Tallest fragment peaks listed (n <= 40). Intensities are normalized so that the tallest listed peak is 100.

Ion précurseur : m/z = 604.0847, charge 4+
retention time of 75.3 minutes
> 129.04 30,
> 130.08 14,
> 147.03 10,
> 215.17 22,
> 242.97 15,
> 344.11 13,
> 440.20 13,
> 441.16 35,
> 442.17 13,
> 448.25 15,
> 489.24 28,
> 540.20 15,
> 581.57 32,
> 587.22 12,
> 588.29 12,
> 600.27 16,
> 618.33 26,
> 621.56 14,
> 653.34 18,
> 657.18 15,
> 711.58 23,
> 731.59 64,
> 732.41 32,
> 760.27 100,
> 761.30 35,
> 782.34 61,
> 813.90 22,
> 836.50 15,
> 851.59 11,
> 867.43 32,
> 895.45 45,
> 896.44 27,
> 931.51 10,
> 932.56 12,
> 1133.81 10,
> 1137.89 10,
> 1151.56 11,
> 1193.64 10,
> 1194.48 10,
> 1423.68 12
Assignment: IEGRPGATLPPMDFSILETKLK - confident
Modifications: none
Chemical formula: C109H181N27O32S
Calculated mass: 2412.3087 Da
Intensity explained: 62%
Source protein: Pyruvate carboxylase (LOC108715122, A0A1L8GCZ4)
Stretches of unproven order: I1-A7, P11-M12, D13-F14, S15-I16, T19-L21
Assignments: 129.04 = y1-H2O, 147.03 = y1, 215.17 = a2, 448.25 = b9^2, 489.24 = y4, 600.27 = y5-H2O, 618.33 = y5, 653.34 = a7 or y18^3, 711.58 = y12^2, 731.59 = y6, 732.41 = y6+i, 760.27 = y13^2, 782.34 = b8, 867.43 = y15^2, 895.45 = b9, 896.44 = b9+i, 931.51 = y8, 1193.64 = y10

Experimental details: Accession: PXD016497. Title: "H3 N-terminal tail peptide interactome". The sample derives from Xenopus laevis. Sample conditions: material: egg extract; extract: biotinylated H3.3 N-terminal tail peptide pull-down, streptavidin beads. Digestion enzyme: trypsin. Spectra were recorded on Orbitrap Fusion using HCD fragmentation. Expect fragment mass errors of up to 0.5 m/z.